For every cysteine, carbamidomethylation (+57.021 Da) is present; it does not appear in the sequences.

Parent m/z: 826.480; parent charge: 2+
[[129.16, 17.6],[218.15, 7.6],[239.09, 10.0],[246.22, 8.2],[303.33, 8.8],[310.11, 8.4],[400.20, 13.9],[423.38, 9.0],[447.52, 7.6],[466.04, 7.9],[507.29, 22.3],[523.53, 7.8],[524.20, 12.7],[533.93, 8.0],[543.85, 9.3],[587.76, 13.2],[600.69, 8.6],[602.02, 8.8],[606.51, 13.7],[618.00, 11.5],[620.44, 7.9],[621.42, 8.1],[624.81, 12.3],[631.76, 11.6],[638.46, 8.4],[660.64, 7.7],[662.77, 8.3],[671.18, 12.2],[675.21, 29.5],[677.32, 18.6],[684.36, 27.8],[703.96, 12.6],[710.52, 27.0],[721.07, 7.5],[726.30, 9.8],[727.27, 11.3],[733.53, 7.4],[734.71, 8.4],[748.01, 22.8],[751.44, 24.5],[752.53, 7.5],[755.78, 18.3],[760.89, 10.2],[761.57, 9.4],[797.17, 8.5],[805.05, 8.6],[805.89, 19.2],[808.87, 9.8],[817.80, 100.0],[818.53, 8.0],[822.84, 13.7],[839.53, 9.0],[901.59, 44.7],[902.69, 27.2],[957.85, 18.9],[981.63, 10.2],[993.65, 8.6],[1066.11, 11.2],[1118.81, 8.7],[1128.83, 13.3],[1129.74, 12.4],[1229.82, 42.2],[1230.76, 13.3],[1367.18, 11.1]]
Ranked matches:
1. ITAHTNLPVVVGFGVK (confident)
Modifications: none; Explained intensity: 43%; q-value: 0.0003; Source protein: Tryptophan synthase alpha chain (trpA, A9VWE9); Location: 201-216; Protein's organism: Methylorubrum extorquens; Observed mass: 1650.945 Da; Order not shown by the fragments: I1-H4, P8-V10, V15-K16
Peak assignments:
y1-H2O	129.16
y2	246.22
y3	303.33
b4	423.38
y5	507.29
b5	524.20
b12++	602.02
y6	606.51
b6-H2O	620.44
b6-NH3	621.42
b6	638.46
b7-H2O	733.53
b7	751.44
b7 M+1	752.53
precursor-H2O++	817.80
y9	901.59
y9 M+1	902.69
y11	1128.83
y12	1229.82
y12 M+1	1230.76

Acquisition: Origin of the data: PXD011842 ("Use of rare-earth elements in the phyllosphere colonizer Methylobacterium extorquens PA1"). Organism: Methylorubrum extorquens PA1. Sample conditions: strain: PA1; material: bacterial cells. Digestion enzyme: trypsin. Instrument: Orbitrap Fusion; fragmentation: HCD. Fragment m/z values are accurate only to about 0.5.